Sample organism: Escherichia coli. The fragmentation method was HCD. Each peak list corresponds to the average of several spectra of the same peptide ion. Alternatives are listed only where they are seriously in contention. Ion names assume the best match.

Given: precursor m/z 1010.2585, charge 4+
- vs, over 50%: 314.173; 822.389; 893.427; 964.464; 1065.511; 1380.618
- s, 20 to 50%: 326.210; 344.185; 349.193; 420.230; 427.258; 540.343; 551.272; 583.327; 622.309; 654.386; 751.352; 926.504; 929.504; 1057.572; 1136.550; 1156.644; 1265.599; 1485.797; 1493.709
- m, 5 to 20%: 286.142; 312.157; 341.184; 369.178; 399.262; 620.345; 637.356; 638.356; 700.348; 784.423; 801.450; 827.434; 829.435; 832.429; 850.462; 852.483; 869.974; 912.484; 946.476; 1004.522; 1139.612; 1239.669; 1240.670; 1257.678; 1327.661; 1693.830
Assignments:
y3+ 349.193
y4+ 420.230
y5+ 551.272
y6+ 622.309
y7+ 751.352
y8+ 822.389
y9+ 893.427
y10+ 964.464
y11+ 1065.511
y12+ 1136.550
y13+ 1265.599
y14+ 1380.618
y15+ 1493.709
y17+ 1693.830
b3+ 314.173
b4+ 427.258
b5+ 540.343
b6+ 654.386
b7+ 801.450
b9+ 1057.572
b10+ 1156.644
b13+ 1485.797
b6-NH3+ 637.356
b7-NH3+ 784.423
b8-NH3+ 912.484
b10-NH3+ 1139.612
b11-H2O+ 1239.669
b11-NH3+ 1240.670
a4+ 399.262
internal-GLD 286.142
Best match: LEALLNFQQVTLDLTGLDMASASLLDEATAAAEAMAMAK [99%]
Modifications: none; Formula: C174H289N43O60S3; Monoisotopic mass: 4037.0047 Da; Matched intensity: 75%; Bond coverage: 22 of 38; Protein: Glycine dehydrogenase (decarboxylating) (gcvP, P33195); Location: 124-162; Species: Escherichia coli; Order taken from the database: L1-A3, T11-D13, L14-A22, S23-L24, M37-K39